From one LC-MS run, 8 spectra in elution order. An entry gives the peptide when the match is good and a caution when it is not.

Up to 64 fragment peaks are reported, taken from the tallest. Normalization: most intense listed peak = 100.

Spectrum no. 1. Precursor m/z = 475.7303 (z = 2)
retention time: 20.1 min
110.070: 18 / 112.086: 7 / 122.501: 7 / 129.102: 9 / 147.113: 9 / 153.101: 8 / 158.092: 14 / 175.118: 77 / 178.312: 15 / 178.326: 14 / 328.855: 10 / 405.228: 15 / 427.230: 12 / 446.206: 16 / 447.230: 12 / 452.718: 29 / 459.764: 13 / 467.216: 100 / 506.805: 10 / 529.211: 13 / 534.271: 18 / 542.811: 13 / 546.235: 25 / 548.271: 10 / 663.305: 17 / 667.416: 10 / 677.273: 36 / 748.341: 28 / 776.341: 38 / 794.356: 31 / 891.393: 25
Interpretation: RMEEMVR
Estimated confidence: probable
Not ruled out: none found
Modified residues: none
Chemical formula: C37H67N13O12S2
Bonds covered: 6 of 6
Labelled peaks:
110.070: 18 (?) / 112.086: 7 (immonium R-17) / 122.501: 7 (?) / 129.102: 9 (?) / 147.113: 9 (?) / 153.101: 8 (?) / 158.092: 14 (y1-17) / 175.118: 77 (y1) / 178.312: 15 (?) / 178.326: 14 (?) / 328.855: 10 (?) / 405.228: 15 (y3) / 427.230: 12 (?) / 446.206: 16 (?) / 447.230: 12 (?) / 452.718: 29 (?) / 459.764: 13 (?) / 467.216: 100 (precursor-17^2+) / 506.805: 10 (?) / 529.211: 13 (b4-17) / 534.271: 18 (y4) / 542.811: 13 (?) / 546.235: 25 (b4) / 548.271: 10 (?) / 663.305: 17 (y5) / 667.416: 10 (?) / 677.273: 36 (b5) / 748.341: 28 (?) / 776.341: 38 (b6) / 794.356: 31 (y6) / 891.393: 25 (?)

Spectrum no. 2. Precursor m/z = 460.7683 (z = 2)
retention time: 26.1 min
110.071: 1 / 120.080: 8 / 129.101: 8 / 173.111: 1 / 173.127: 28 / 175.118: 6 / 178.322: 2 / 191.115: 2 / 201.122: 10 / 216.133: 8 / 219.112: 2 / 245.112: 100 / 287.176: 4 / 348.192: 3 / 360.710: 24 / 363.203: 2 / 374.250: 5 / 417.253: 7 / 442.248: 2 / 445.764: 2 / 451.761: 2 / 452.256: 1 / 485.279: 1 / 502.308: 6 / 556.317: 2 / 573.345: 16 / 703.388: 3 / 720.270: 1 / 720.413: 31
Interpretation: SLFRLER
Estimated confidence: possible
Not ruled out: none found
Labelled peaks:
110.071: 1 (?) / 120.080: 8 (immonium F) / 129.101: 8 (?) / 173.111: 1 (?) / 173.127: 28 (a2) / 175.118: 6 (y1) / 178.322: 2 (?) / 191.115: 2 (?) / 201.122: 10 (b2) / 216.133: 8 (?) / 219.112: 2 (?) / 245.112: 100 (?) / 287.176: 4 (y4^2+) / 348.192: 3 (b3) / 360.710: 24 (y5^2+) / 363.203: 2 (?) / 374.250: 5 (?) / 417.253: 7 (?) / 442.248: 2 (?) / 445.764: 2 (?) / 451.761: 2 (precursor-18^2+) / 452.256: 1 (precursor-17^2+) / 485.279: 1 (?) / 502.308: 6 (?) / 556.317: 2 (y4-17) / 573.345: 16 (y4) / 703.388: 3 (y5-17) / 720.270: 1 (?) / 720.413: 31 (y5)

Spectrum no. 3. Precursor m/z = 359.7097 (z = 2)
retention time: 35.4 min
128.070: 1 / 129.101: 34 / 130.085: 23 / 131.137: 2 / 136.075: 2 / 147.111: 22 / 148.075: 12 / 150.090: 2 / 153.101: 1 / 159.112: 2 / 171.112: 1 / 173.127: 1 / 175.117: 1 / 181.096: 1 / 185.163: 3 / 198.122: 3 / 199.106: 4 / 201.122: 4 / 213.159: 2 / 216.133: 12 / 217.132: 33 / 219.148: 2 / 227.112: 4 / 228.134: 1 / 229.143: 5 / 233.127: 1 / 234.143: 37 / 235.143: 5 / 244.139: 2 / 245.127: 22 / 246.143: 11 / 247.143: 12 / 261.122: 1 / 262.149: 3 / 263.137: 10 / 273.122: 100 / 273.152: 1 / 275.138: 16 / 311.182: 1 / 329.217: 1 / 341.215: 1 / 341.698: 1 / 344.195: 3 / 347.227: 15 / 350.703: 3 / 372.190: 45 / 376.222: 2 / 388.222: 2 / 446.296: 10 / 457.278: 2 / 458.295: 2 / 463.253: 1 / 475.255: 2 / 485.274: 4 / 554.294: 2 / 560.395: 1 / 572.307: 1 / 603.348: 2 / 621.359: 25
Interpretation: unidentified

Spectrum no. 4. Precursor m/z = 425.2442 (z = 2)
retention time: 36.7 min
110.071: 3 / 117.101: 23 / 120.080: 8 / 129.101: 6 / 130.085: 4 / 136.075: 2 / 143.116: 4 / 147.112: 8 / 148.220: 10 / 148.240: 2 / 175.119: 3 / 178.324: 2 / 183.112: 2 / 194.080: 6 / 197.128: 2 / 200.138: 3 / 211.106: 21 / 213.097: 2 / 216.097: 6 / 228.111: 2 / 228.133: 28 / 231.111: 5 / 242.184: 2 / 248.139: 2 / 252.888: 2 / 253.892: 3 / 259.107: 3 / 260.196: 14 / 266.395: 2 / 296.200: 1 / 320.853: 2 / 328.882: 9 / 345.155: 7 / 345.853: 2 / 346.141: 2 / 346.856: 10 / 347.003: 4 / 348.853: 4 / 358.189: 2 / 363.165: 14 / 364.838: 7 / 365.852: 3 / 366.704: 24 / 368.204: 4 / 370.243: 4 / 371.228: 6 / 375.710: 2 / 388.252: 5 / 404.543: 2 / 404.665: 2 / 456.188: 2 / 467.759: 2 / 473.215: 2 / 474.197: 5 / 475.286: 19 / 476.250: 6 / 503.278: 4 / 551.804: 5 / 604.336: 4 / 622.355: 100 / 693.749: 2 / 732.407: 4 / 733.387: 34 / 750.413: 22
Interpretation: VQFSQLK
Estimated confidence: probable
Not ruled out: none found
Modified residues: none
Chemical formula: C39H64N10O11
Bonds covered: 6 of 6
Labelled peaks:
110.071: 3 (?) / 117.101: 23 (?) / 120.080: 8 (immonium F) / 129.101: 6 (y1-18) / 130.085: 4 (y1-17) / 136.075: 2 (?) / 143.116: 4 (?) / 147.112: 8 (y1) / 148.220: 10 (?) / 148.240: 2 (?) / 175.119: 3 (?) / 178.324: 2 (?) / 183.112: 2 (?) / 194.080: 6 (?) / 197.128: 2 (?) / 200.138: 3 (a2) / 211.106: 21 (b2-17) / 213.097: 2 (?) / 216.097: 6 (internal-SQ) / 228.111: 2 (?) / 228.133: 28 (b2) / 231.111: 5 (?) / 242.184: 2 (y2-18) / 248.139: 2 (?) / 252.888: 2 (?) / 253.892: 3 (?) / 259.107: 3 (?) / 260.196: 14 (y2) / 266.395: 2 (?) / 296.200: 1 (?) / 320.853: 2 (?) / 328.882: 9 (?) / 345.155: 7 (internal-QFS-18) / 345.853: 2 (?) / 346.141: 2 (?) / 346.856: 10 (?) / 347.003: 4 (?) / 348.853: 4 (?) / 358.189: 2 (?) / 363.165: 14 (internal-QFS) / 364.838: 7 (?) / 365.852: 3 (?) / 366.704: 24 (y6-18^2+) / 368.204: 4 (?) / 370.243: 4 (y3-18) / 371.228: 6 (y3-17) / 375.710: 2 (y6^2+) / 388.252: 5 (y3) / 404.543: 2 (?) / 404.665: 2 (?) / 456.188: 2 (?) / 467.759: 2 (?) / 473.215: 2 (?) / 474.197: 5 (?) / 475.286: 19 (y4) / 476.250: 6 (internal-FSQL) / 503.278: 4 (?) / 551.804: 5 (?) / 604.336: 4 (y5-18) / 622.355: 100 (y5) / 693.749: 2 (?) / 732.407: 4 (y6-18) / 733.387: 34 (y6-17) / 750.413: 22 (y6)

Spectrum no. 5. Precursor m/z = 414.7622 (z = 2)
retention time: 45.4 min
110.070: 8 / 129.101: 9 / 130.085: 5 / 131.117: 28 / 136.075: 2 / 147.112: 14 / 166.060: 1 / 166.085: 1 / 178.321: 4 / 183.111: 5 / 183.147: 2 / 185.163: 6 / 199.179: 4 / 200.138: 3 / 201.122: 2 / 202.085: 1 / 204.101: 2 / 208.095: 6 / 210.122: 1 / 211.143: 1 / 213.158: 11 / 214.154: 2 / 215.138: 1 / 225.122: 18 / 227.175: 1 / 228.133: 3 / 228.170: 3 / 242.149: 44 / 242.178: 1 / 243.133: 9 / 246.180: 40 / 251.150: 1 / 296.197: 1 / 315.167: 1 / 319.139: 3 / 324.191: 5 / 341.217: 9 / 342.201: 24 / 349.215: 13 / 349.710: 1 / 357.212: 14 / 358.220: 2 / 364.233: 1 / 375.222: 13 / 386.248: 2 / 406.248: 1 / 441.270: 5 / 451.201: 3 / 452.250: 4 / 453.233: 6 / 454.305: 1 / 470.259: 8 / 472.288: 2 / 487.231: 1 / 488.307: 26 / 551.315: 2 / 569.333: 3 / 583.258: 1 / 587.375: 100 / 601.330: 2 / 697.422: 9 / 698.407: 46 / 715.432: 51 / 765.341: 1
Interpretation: IQVLEVK
Estimated confidence: probable
Not ruled out: none found
Modified residues: none
Chemical formula: C38H69N9O11
Bonds covered: 6 of 6
Labelled peaks:
110.070: 8 (?) / 129.101: 9 (y1-18) / 130.085: 5 (y1-17) / 131.117: 28 (?) / 136.075: 2 (?) / 147.112: 14 (y1) / 166.060: 1 (?) / 166.085: 1 (?) / 178.321: 4 (?) / 183.111: 5 (?) / 183.147: 2 (?) / 185.163: 6 (internal-VL-28) / 199.179: 4 (?) / 200.138: 3 (internal-QV-28) / 201.122: 2 (?) / 202.085: 1 (?) / 204.101: 2 (?) / 208.095: 6 (?) / 210.122: 1 (?) / 211.143: 1 (?) / 213.158: 11 (internal-VL) / 214.154: 2 (a2) / 215.138: 1 (internal-LE-28) / 225.122: 18 (b2-17) / 227.175: 1 (?) / 228.133: 3 (internal-QV) / 228.170: 3 (y2-18) / 242.149: 44 (b2) / 242.178: 1 (?) / 243.133: 9 (internal-LE) / 246.180: 40 (y2) / 251.150: 1 (?) / 296.197: 1 (?) / 315.167: 1 (?) / 319.139: 3 (?) / 324.191: 5 (b3-17) / 341.217: 9 (b3) / 342.201: 24 (internal-VLE) / 349.215: 13 (y6-18^2+) / 349.710: 1 (y6-17^2+) / 357.212: 14 (y3-18) / 358.220: 2 (y6^2+) / 364.233: 1 (?) / 375.222: 13 (y3) / 386.248: 2 (?) / 406.248: 1 (precursor-17^2+) / 441.270: 5 (internal-VLEV) / 451.201: 3 (?) / 452.250: 4 (?) / 453.233: 6 (?) / 454.305: 1 (b4) / 470.259: 8 (internal-QVLE) / 472.288: 2 (?) / 487.231: 1 (?) / 488.307: 26 (y4) / 551.315: 2 (?) / 569.333: 3 (?) / 583.258: 1 (?) / 587.375: 100 (y5) / 601.330: 2 (?) / 697.422: 9 (y6-18) / 698.407: 46 (y6-17) / 715.432: 51 (y6) / 765.341: 1 (?)

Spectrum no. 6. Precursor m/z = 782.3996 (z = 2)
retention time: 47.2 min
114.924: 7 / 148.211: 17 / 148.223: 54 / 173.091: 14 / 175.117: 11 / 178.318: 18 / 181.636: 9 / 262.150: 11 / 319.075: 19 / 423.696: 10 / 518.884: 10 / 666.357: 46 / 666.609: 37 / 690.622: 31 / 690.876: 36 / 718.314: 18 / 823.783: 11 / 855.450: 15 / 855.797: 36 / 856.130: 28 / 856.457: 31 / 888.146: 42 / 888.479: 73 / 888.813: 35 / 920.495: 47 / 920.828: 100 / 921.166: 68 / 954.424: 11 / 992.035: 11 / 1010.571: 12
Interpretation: unassigned

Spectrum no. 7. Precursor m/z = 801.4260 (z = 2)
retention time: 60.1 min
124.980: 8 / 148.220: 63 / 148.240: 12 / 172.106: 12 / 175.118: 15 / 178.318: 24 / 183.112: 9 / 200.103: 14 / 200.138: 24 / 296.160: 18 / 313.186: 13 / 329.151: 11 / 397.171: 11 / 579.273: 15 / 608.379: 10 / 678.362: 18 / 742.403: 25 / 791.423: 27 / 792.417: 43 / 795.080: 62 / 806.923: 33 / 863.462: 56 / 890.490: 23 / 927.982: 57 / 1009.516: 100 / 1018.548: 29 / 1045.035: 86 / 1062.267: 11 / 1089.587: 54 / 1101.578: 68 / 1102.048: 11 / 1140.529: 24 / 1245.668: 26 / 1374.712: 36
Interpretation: QVEGVAQVLVTESSR
Estimated confidence: confident
Not ruled out: none found
Modified residues: none
Chemical formula: C67H116N20O25
Bonds covered: 8 of 14
Labelled peaks:
124.980: 8 (?) / 148.220: 63 (?) / 148.240: 12 (?) / 172.106: 12 (?) / 175.118: 15 (y1) / 178.318: 24 (?) / 183.112: 9 (?) / 200.103: 14 (?) / 200.138: 24 (a2) / 296.160: 18 (?) / 313.186: 13 (?) / 329.151: 11 (?) / 397.171: 11 (b4-17) / 579.273: 15 (y5) / 608.379: 10 (?) / 678.362: 18 (?) / 742.403: 25 (?) / 791.423: 27 (y7) / 792.417: 43 (precursor-18^2+) / 795.080: 62 (?) / 806.923: 33 (?) / 863.462: 56 (?) / 890.490: 23 (y8) / 927.982: 57 (?) / 1009.516: 100 (?) / 1018.548: 29 (y9) / 1045.035: 86 (?) / 1062.267: 11 (?) / 1089.587: 54 (y10) / 1101.578: 68 (?) / 1102.048: 11 (?) / 1140.529: 24 (?) / 1245.668: 26 (y12) / 1374.712: 36 (y13)

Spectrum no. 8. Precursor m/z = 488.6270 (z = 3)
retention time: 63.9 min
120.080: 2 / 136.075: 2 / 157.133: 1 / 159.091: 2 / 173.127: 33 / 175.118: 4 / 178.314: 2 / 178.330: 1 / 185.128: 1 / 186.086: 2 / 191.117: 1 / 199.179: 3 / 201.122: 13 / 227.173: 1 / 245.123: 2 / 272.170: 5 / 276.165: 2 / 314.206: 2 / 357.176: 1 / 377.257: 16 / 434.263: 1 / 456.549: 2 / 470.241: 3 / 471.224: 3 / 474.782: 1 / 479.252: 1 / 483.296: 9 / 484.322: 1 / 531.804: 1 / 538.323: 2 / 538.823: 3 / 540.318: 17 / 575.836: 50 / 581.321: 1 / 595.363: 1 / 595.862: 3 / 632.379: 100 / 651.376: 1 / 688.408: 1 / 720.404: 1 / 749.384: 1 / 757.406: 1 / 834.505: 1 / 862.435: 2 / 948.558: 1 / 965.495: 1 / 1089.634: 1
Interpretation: SLLANPDLRPLVR
Estimated confidence: confident
Not ruled out: none found
Modified residues: none
Chemical formula: C65H114N20O18
Bonds covered: 7 of 12
Labelled peaks:
120.080: 2 (?) / 136.075: 2 (?) / 157.133: 1 (internal-LA-28) / 159.091: 2 (?) / 173.127: 33 (a2) / 175.118: 4 (y1) / 178.314: 2 (?) / 178.330: 1 (?) / 185.128: 1 (internal-LA) / 186.086: 2 (internal-AN) / 191.117: 1 (?) / 199.179: 3 (internal-LL-28) / 201.122: 13 (b2) / 227.173: 1 (internal-LL) / 245.123: 2 (?) / 272.170: 5 (?) / 276.165: 2 (?) / 314.206: 2 (b3) / 357.176: 1 (?) / 377.257: 16 (y6^2+) / 434.263: 1 (?) / 456.549: 2 (?) / 470.241: 3 (?) / 471.224: 3 (?) / 474.782: 1 (y8-17^2+) / 479.252: 1 (?) / 483.296: 9 (y8^2+) / 484.322: 1 (y4) / 531.804: 1 (y9-17^2+) / 538.323: 2 (?) / 538.823: 3 (?) / 540.318: 17 (y9^2+) / 575.836: 50 (y10^2+) / 581.321: 1 (?) / 595.363: 1 (?) / 595.862: 3 (?) / 632.379: 100 (y11^2+) / 651.376: 1 (?) / 688.408: 1 (?) / 720.404: 1 (?) / 749.384: 1 (?) / 757.406: 1 (?) / 834.505: 1 (?) / 862.435: 2 (?) / 948.558: 1 (y8-17) / 965.495: 1 (?) / 1089.634: 1 (?)

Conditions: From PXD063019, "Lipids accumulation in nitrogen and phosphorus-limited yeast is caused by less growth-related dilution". The study's record names Yarrowia lipolytica and Rhodotorula toruloides. Recorded for this sample: strain: IFO0880; material: cells; method: label-free data-dependent acquisition, Orbitrap Fusion Lumos. The sample was digested using trypsin. The fragmentation method was HCD.